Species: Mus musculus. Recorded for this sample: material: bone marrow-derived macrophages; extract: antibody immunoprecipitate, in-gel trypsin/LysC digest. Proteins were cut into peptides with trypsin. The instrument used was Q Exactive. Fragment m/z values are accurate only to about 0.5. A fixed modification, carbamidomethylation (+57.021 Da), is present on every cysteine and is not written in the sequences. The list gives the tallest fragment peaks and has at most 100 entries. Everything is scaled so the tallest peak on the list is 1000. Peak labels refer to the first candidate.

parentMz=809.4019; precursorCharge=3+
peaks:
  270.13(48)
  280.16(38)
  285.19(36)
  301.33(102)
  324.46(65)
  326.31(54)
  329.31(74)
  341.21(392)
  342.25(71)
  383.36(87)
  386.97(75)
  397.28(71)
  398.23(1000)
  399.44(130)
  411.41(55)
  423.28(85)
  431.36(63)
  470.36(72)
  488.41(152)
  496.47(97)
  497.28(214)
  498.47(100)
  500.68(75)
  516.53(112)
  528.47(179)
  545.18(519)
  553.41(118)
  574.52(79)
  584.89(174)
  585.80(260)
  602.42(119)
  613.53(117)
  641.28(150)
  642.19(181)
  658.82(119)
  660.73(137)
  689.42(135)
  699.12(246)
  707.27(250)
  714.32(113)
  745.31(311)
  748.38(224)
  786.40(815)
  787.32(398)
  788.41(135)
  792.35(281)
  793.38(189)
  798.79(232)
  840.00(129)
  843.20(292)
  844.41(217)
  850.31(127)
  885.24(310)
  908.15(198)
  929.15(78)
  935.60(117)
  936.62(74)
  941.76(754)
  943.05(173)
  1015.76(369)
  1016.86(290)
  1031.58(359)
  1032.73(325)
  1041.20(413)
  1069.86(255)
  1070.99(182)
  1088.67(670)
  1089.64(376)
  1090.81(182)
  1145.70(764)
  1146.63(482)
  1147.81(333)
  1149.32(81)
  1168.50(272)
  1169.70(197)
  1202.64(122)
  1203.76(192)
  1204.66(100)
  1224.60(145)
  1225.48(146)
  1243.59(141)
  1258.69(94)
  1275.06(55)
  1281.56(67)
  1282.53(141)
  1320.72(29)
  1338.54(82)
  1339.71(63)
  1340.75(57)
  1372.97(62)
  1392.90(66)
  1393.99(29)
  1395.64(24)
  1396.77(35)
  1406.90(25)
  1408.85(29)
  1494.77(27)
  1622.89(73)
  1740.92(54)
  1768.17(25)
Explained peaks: none
Assignment: unidentified
Precursor neutral mass: 2425.184 Da